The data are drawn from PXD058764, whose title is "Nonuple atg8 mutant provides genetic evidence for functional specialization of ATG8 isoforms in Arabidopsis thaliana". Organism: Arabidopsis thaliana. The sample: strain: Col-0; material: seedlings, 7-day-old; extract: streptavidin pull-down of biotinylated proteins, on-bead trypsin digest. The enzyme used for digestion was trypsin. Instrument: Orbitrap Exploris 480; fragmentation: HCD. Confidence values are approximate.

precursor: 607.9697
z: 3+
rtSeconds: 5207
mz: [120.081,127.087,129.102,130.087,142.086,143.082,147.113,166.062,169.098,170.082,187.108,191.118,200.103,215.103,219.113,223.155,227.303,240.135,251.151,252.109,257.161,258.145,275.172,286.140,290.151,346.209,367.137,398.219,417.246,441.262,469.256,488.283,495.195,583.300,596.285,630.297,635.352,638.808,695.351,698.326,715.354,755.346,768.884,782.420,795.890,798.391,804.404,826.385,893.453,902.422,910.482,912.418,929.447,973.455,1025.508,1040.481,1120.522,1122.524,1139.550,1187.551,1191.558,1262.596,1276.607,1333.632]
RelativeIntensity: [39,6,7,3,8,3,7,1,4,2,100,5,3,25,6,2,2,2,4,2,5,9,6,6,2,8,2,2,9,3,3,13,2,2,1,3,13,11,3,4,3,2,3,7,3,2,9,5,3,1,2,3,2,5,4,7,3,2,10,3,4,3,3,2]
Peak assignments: 147.113 y1, 275.172 y2, 346.209 y3, 417.246 y4, 488.283 y5, 635.352 y6, 782.420 y7, 910.482 y8, 1025.508 y9, 1139.550 y10, 1276.607 y11, 638.808 y11^2+, 695.351 y12^2+, 768.884 y13^2+, 804.404 y14^2+, 215.103 b2, 286.140 b3, 912.418 b8, 1040.481 b9, 1187.551 b10, 129.102 y1-H2O, 130.087 y1-NH3, 257.161 y2-H2O, 893.453 y8-NH3, 1122.524 y10-NH3, 630.297 y11-NH3^2+, 795.890 y14-NH3^2+, 187.108 a2, 258.145 a3, 143.082 AA internal, 191.118 AF-CO internal, 200.103 AQ internal, 219.113 AF internal, 223.155 LH-CO internal, 251.151 LH internal, 252.109 HN internal, 290.151 FAA internal, 367.137 HND internal, 398.219 FLH internal, 469.256 AFLH internal, 495.195 HNDQ internal, 120.081 Imm-F
First choice: DVAFLHNDQFFAAAQK - very strong
Elemental formula: C84H120N22O24 | Error: +1.5 ppm | Explained intensity: 84% | Cleavages seen: 14 of 15 | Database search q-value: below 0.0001 | Measured neutral mass: 1820.887 Da